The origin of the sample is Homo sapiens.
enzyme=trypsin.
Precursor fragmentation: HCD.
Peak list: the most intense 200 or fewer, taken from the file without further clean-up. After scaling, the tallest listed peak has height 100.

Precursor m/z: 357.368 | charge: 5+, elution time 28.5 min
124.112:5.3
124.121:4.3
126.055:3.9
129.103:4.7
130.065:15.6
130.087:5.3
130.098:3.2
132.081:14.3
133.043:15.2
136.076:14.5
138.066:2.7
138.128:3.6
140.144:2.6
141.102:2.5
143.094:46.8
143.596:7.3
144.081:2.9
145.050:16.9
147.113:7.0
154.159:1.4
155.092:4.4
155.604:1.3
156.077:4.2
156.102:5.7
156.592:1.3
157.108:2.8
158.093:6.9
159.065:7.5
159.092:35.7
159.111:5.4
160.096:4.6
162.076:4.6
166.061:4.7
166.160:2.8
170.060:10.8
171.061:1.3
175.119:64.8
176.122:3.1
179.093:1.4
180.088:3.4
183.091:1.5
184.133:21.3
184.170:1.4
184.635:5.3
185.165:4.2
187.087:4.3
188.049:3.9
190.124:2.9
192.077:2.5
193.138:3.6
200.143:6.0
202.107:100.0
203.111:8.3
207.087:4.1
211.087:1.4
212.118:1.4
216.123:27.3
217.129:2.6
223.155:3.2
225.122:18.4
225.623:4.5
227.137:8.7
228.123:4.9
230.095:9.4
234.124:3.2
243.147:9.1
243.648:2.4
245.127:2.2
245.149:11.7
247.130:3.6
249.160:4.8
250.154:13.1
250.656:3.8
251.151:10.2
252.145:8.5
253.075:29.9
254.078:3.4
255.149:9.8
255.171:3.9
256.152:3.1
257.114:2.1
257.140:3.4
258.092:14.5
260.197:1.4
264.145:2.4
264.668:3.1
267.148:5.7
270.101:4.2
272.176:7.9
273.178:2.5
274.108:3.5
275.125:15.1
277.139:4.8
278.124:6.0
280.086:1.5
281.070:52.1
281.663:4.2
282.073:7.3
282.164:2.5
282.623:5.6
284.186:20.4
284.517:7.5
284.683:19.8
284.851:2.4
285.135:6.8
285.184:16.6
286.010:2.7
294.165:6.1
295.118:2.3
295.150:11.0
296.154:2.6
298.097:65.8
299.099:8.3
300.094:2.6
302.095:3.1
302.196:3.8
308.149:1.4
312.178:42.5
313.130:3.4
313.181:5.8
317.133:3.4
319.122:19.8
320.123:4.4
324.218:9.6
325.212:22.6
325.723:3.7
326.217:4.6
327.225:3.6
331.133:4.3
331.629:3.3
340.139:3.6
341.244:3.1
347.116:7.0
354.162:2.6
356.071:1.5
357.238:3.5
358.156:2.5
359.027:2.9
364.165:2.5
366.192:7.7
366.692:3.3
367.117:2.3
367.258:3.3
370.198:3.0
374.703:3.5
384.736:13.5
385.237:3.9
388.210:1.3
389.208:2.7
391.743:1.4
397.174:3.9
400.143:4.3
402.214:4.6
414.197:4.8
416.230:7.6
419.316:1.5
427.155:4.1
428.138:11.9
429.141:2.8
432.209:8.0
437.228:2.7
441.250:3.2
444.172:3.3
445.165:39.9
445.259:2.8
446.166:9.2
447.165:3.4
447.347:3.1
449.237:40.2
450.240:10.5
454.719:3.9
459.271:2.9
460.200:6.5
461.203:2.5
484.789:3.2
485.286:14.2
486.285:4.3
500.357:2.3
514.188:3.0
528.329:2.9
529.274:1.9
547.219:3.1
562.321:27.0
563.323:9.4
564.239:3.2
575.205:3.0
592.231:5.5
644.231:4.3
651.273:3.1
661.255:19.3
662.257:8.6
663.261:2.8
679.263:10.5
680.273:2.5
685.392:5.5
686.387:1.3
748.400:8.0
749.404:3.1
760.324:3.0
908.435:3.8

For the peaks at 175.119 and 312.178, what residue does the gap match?
The gap equals 137.059 and corresponds to histidine (H), which has a residue mass of 137.059.

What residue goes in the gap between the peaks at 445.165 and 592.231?
The peaks are 147.066 apart, matching phenylalanine (F) with residue mass 147.068.

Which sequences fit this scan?
C[Carbamidomethyl]HFFSVPC[Carbamidomethyl]WLHHR (secure)

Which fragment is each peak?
[(133.043, "a_1"), (156.592, "y_2^2"), (157.108, "y_1-18"), (158.093, "y_1-17"), (159.092, "Imm-W"), (160.096, "Imm-W isotope"), (175.119, "y_1"), (176.122, "y_1 isotope"), (225.122, "y_3^2"), (225.623, "y_3^2 isotope"), (270.101, "a_2"), (280.086, "b_2-18"), (281.663, "y_4^2"), (282.164, "y_4^2 isotope"), (294.165, "y_2-18"), (295.150, "y_2-17"), (296.154, "y_2-17 isotope"), (298.097, "b_2"), (299.099, "b_2 isotope"), (312.178, "y_2"), (313.181, "y_2 isotope"), (331.133, "b_5-18^2"), (340.139, "b_5^2"), (366.192, "y_5-17^2"), (366.692, "y_5-17^2 isotope"), (374.703, "y_5^2"), (388.210, "int LHH"), (427.155, "b_3-18"), (432.209, "y_3-17"), (437.228, "int WLH"), (444.172, "int PC[Carbamidomethyl]W"), (445.165, "b_3"), (446.166, "b_3 isotope"), (447.165, "b_3 2nd isotope"), (449.237, "y_3"), (450.240, "y_3 isotope"), (454.719, "y_6^2"), (460.200, "int C[Carbamidomethyl]WL"), (461.203, "int C[Carbamidomethyl]WL isotope"), (562.321, "y_4"), (563.323, "y_4 isotope"), (564.239, "a_4"), (592.231, "b_4"), (651.273, "a_5"), (661.255, "b_5-18"), (662.257, "b_5-18 isotope"), (663.261, "b_5-18 2nd isotope"), (679.263, "b_5"), (748.400, "y_5"), (749.404, "y_5 isotope"), (760.324, "b_6-18"), (908.435, "y_6")]

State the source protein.
Napsin-A (NAPSA, O96009), residues 109 to 121.

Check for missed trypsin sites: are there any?
Count: 0.